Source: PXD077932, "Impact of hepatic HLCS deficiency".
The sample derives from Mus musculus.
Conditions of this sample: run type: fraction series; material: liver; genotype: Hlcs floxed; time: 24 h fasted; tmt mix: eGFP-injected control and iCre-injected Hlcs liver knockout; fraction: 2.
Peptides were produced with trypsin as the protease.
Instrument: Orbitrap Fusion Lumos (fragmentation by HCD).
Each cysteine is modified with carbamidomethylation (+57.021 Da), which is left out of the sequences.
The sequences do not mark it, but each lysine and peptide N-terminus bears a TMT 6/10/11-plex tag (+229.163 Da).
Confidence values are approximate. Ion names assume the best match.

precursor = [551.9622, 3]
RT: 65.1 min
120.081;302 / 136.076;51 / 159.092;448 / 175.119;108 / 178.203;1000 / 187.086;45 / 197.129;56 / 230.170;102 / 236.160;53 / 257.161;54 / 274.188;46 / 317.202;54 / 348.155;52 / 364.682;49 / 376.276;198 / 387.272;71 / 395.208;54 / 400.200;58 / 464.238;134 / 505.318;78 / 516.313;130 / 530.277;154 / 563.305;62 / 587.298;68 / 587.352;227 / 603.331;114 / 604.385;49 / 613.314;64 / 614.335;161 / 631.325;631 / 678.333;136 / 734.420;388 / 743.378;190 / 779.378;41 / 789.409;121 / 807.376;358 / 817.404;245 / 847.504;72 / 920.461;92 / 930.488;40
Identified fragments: 734.420 y6; 807.376 b5; 120.081 immonium F; 587.352 y5; 743.378 b5-CH4SO; 614.335 b4-CH4SO; 678.333 b4; 464.238 b2; 516.313 y4; 175.119 y1; 230.170 intact tag; 920.461 b6; 847.504 y7; 387.272 y3; 563.305 b3; 257.161 y2-NH3; 317.202 b1; 348.155 int(FAE); 274.188 y2; 779.378 a5
Sequence: SM[Oxidation]VDELFAEIVR [99%]
Theoretical neutral mass: 1652.8646 Da; Precursor mass error: +0.1 ppm; Bond coverage: 11 of 11; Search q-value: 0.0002; Protein: Ras-related protein Rap-2c (Rap2c, Q8BU31); Location: 151-162; Precursor neutral mass: 1652.865 Da; Order not fixed by the main ion series: none